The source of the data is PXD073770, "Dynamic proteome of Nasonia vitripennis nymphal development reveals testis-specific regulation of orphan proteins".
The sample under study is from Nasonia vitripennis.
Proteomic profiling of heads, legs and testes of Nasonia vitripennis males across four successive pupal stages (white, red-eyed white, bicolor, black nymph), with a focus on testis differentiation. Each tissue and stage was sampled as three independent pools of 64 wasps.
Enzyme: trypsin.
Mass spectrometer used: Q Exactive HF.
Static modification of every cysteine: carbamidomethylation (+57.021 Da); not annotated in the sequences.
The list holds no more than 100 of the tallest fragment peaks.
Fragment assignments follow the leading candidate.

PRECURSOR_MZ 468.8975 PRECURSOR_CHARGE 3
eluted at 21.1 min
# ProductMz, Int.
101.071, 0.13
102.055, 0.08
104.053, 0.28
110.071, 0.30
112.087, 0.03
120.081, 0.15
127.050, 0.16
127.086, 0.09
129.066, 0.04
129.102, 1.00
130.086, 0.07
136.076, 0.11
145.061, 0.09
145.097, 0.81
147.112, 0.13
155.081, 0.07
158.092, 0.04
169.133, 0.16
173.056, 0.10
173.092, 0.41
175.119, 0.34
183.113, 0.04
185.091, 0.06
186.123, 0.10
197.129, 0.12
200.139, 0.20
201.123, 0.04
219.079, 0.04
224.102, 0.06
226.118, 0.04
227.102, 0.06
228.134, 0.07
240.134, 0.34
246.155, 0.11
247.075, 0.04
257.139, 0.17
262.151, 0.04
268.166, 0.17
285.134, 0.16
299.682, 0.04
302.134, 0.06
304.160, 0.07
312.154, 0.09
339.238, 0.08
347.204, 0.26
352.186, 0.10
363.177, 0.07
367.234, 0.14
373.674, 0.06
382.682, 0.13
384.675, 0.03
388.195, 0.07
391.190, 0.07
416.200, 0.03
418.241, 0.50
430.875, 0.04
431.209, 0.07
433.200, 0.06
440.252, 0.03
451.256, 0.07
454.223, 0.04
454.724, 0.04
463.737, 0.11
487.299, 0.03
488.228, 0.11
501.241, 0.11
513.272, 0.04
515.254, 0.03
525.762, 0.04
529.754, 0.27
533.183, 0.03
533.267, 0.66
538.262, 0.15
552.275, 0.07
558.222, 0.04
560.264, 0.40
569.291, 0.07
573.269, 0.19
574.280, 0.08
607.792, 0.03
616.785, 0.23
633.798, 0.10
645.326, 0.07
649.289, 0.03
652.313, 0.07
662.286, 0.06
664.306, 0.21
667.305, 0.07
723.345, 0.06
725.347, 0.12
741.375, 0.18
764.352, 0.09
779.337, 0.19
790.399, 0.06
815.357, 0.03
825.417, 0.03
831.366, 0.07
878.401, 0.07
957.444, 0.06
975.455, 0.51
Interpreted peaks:
102.06  imm E
104.05  imm M
112.09  imm R-NH3
145.10  a2
155.08  b2-H2O
158.09  y1-NH3
173.09  b2
175.12  y1
246.16  y2
302.13  b3
312.15  PVD internal
347.20  y3
418.24  y4
440.25  KPVD internal
488.23  y9++
515.25  y5-H2O
533.27  y5
552.28  y10++
558.22  PVDMD internal
607.79  y11-H2O++
652.31  y12++
664.31  y6
741.38  b7
779.34  y7
878.40  y8
957.44  y9-H2O
975.46  y9
Match: TAEKPVDMDATAR
Probability correct: 99%
Mods: none
Monoisotopic mass: 1403.6715 Da
Precursor mass error: -0.6 ppm
Intensity explained: 40%
Protein match: Cuticle protein 6 (A0A7M7HEC3)
Position in protein: 283-295
Precursor neutral mass: 1403.671 Da
Residues whose order the peaks leave open: none